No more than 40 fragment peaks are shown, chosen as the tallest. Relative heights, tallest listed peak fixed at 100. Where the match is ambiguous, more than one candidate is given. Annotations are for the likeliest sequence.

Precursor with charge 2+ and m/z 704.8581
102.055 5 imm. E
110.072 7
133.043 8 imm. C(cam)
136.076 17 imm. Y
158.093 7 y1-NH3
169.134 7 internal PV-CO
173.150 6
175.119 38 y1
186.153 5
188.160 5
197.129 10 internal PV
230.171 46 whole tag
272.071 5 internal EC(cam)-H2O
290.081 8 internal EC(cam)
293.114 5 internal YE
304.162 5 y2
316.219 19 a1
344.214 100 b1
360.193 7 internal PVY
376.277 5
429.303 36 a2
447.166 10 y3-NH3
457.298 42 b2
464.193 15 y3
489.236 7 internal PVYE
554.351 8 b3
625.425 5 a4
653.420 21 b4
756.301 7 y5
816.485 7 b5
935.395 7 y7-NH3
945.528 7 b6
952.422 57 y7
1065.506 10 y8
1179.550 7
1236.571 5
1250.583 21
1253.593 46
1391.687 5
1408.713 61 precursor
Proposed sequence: (tmt)-NIPVYEC(cam)ER (prob. 99%)
Modified residues: a TMT 6/10/11-plex tag on the N-terminus and carbamidomethylation on C7 | Calculated monoisotopic mass: 1407.7019 Da | Mass error: -0.2 ppm | Intensity explained: 84% | Cleavages seen: 8 of 8 | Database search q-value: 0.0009 | Source protein: Interferon-inducible double-stranded RNA-dependent protein kinase activator A (PRKRA, O75569) | Taxon: Homo sapiens | Neutral mass: 1407.702 Da | Order taken from the database: none

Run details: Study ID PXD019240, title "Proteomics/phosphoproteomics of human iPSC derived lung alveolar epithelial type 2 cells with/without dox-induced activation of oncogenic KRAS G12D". The sample originates from Homo sapiens. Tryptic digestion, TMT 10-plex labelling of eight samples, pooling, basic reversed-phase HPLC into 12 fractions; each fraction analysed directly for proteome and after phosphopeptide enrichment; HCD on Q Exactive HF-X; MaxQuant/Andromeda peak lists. Experimental condition: strain: iPSC line with NKX2-1 GFP and SFTPC tdTomato reporters; material: iPSC-derived alveolar epithelial type 2 cells; genotype: doxycycline-inducible KRAS G12D in AAVS1; extract: whole proteome; tmt mix: doxycycline vs vehicle. The proteins had been digested by trypsin. Recorded on Q Exactive HF-X. Multiply charged fragments may be listed at their singly charged m/z, since the data were charge-deconvoluted.